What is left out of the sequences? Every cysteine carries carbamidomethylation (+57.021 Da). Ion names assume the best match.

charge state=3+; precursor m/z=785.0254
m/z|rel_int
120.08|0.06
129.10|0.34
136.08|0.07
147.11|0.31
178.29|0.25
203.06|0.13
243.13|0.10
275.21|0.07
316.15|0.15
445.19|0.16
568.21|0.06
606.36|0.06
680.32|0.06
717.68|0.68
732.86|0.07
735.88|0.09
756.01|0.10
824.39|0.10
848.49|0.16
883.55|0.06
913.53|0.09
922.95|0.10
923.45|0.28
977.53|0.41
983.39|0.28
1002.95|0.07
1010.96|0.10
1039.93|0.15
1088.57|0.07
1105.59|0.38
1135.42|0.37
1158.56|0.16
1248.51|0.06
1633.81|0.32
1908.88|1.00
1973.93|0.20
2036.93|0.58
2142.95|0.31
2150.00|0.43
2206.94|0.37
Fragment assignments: 129.10 is y1-H2O, 136.08 is Y immonium, 147.11 is y1, 203.06 is b2, 243.13 is int. LE, 275.21 is y2, 316.15 is b3, 445.19 is b4, 606.36 is y5, 756.01 is y18+++, 848.49 is y7, 913.53 is y8-CH4SO, 977.53 is y8, 1010.96 is y16-NH3++, 1088.57 is y9-NH3, 1105.59 is y9, 1135.42 is b9, 1908.88 is y15, 1973.93 is y16-CH4SO, 2142.95 is b18-CH4SO, 2206.94 is b18
Ranking:
#1 SDLEMQYETLQEELM[+15.9949]ALKK + a potassium ion in place of a proton (+37.956 Da) (site open) [0.90]
Protein match: Keratin, type I cytoskeletal 9 (KRT9, P35527); Position in protein: 272-290; Species: Homo sapiens

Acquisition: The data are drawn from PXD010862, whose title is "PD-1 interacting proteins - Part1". The material is from Mus musculus. Recorded for this sample: material: CD4+ effector T cells; extract: Strep-Tactin affinity purification of PD-1 complexes. Proteolysis was carried out with trypsin. Measurements were performed with Orbitrap Fusion Lumos as the instrument. Fragments with a clear isotope pattern were recalculated as singly charged ions.